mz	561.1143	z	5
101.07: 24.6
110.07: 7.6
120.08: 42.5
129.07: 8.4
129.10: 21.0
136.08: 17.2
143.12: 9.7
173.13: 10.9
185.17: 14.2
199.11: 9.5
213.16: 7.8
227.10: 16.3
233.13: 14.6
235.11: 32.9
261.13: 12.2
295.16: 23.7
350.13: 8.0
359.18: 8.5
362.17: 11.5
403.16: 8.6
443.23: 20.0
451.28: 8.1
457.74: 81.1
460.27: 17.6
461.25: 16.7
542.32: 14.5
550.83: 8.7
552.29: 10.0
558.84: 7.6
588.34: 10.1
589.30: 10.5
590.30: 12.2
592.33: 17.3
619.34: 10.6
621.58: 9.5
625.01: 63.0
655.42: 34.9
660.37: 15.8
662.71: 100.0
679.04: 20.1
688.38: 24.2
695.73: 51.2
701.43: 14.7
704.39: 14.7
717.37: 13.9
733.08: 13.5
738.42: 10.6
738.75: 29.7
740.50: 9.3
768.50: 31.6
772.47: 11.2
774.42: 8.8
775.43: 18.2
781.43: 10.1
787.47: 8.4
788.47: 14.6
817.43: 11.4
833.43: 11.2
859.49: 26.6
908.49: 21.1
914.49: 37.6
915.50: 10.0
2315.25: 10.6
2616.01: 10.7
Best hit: M(+15.99)ITVQQVITDRDTLAQALKDKIER
Posterior probability: 90%
Lower-ranked matches: n/a
Modifications: oxidation on M1
Chemical formula: C119H209N35O40S
Explained intensity: 34%
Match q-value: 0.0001
Organism: Acididesulfobacillus acetoxydans
Order not shown by the fragments: M1-I2, T9-A15, Q16-A17, D20-R24
Peak assignments: 101.07 (Q immonium) | 233.13 (a2) | 261.13 (b2) | 362.17 (b3) | 443.23 (b4-H2O) | 451.28 (y7^2+) | 461.25 (b4) | 542.32 (y9-NH3^2+) | 550.83 (y9^2+) | 589.30 (b5) | 625.01 (y16^3+) | 660.37 (y5) | 662.71 (y17^3+) | 695.73 (y18^3+) | 717.37 (b6) | 738.42 (y19^3+) | 788.47 (y6)
Further peaks fit a co-eluting peptide: KVGLSLGLPEEVVWR/3 at m/z 561.33, with 460.27 (y3) | 655.42 (b7) | 688.38 (y5) | 768.50 (b8) | 817.43 (y6)

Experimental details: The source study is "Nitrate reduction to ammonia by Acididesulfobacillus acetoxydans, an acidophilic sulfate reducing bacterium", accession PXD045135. Species: Acididesulfobacillus acetoxydans. The sample: strain: DSM 29876; material: cells; medium: anoxic basal medium with glycerol and yeast extract; time: mid-exponential phase; treatment: nitrate as electron acceptor (20 mM nitrate). For digestion, trypsin was used. Instrument and fragmentation method: Orbitrap Exploris 480, HCD.